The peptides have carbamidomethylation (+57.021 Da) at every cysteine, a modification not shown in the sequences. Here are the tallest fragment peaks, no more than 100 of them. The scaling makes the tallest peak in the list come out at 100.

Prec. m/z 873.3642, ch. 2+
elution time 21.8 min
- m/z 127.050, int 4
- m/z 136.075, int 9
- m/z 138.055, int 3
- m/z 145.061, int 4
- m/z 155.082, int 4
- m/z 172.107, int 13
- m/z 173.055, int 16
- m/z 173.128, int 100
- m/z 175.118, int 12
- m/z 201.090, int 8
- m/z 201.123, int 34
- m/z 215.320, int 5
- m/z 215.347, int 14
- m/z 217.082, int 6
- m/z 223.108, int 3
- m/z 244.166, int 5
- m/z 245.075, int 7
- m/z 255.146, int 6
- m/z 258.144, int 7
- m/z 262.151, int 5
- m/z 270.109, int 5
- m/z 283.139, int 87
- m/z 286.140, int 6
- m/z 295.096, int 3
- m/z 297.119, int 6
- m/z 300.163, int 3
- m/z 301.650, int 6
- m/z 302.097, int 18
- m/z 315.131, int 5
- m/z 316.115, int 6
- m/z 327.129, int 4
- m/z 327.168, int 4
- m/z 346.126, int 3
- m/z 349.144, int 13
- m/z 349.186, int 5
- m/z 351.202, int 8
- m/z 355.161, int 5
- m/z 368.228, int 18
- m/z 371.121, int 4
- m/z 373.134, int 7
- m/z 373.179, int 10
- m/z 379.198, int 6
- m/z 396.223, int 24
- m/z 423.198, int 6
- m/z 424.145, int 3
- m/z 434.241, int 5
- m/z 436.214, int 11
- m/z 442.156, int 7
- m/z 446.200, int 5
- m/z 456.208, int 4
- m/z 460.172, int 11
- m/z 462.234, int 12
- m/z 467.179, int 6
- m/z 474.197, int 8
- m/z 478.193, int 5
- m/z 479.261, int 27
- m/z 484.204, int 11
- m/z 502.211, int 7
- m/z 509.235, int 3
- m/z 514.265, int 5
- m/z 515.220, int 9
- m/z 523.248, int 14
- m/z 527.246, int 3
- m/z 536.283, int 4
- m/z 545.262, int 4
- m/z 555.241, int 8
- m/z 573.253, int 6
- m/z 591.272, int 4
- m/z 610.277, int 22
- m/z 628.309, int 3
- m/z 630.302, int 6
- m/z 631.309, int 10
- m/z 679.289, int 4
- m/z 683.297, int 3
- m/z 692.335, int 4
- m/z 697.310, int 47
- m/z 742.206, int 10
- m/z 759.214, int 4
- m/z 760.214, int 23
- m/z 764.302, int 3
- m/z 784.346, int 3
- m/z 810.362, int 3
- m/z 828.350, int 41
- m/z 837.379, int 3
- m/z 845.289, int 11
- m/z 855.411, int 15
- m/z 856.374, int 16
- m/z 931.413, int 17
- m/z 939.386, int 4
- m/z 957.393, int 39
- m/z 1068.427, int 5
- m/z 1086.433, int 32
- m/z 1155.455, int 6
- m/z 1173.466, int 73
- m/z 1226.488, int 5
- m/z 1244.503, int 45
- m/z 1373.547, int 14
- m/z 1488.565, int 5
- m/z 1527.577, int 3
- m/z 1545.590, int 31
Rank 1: SIGDEASEEMSSSSSSR 0.99
Modified residues: none; Elemental formula: C65H108N20O34S; Theoretical neutral mass: 1744.7058 Da; Matched intensity: 55%; Cleavages seen: 15 of 16; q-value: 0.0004; Neutral mass: 1744.714 Da; Order not fixed by the main ion series: S1-I2
Annotation: 145.061 = internal-GD-CO, 173.055 = internal-GD, 173.128 = a(2), 175.118 = y(1), 201.123 = b(2), 217.082 = internal-SE, 245.075 = internal-DE, 258.144 = b(3), 262.151 = y(2), 286.140 = internal-IGD, 302.097 = internal-GDE, 316.115 = internal-DEA, 346.126 = internal-SEE, 349.186 = y(3), 355.161 = b(4)-H2O, 373.134 = internal-GDEA, 436.214 = y(4), 484.204 = b(5)-H2O, 502.211 = b(5), 523.248 = y(5), 555.241 = b(6)-H2O, 573.253 = b(6), 610.277 = y(6), 697.310 = y(7), 764.302 = y(15)-H2O++, 828.350 = y(8), 939.386 = y(9)-H2O, 957.393 = y(9), 1068.427 = y(10)-H2O, 1086.433 = y(10), 1155.455 = y(11)-H2O, 1173.466 = y(11), 1226.488 = y(12)-H2O, 1244.503 = y(12), 1373.547 = y(13), 1488.565 = y(14), 1527.577 = y(15)-H2O, 1545.590 = y(15)

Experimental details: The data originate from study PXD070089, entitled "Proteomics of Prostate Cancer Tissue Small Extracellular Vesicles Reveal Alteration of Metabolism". The sample was taken from Mus musculus. Sample details: material: prostate tissue small extracellular vesicles; extract: ultracentrifugation with iodixanol density cushion. Enzyme used for proteolysis: trypsin. These are HCD spectra acquired on Q Exactive HF.